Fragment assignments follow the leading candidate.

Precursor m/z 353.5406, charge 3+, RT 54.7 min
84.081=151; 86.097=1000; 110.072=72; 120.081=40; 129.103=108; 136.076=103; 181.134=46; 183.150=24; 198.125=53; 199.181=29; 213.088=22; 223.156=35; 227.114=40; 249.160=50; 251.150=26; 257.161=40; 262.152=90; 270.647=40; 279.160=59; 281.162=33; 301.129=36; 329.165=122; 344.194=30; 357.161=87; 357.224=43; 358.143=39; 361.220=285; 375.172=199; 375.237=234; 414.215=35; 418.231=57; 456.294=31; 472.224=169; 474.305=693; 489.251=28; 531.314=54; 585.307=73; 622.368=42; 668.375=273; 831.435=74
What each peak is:
361.220,y3
474.305,y4
375.172,b3
472.224,b4
585.307,b5
257.161,y2-NH3
344.194,y3-NH3
456.294,y4-H2O
357.161,b3-H2O
358.143,b3-NH3
213.088,internal-DP
357.224,internal-ISR
84.081,imm. K-NH3
86.097,imm. L/I
First choice: KMDPIISRV, 99%
Elemental formula: C46H83N13O13S
Monoisotopic mass: 1057.5954 Da
Explained intensity: 61%
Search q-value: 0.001
Protein match: Protein BTG2 (BTG2, P78543)
Organism: Homo sapiens
Measured neutral mass: 1057.600 Da
Order taken from the database: K1-D3, S7-V9

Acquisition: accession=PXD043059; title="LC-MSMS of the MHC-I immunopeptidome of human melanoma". The sample originates from Homo sapiens. Sample conditions: extract: MHC class I immunoprecipitated peptides. Which protease was used? None; the peptides were measured undigested. Acquired on orbitrap.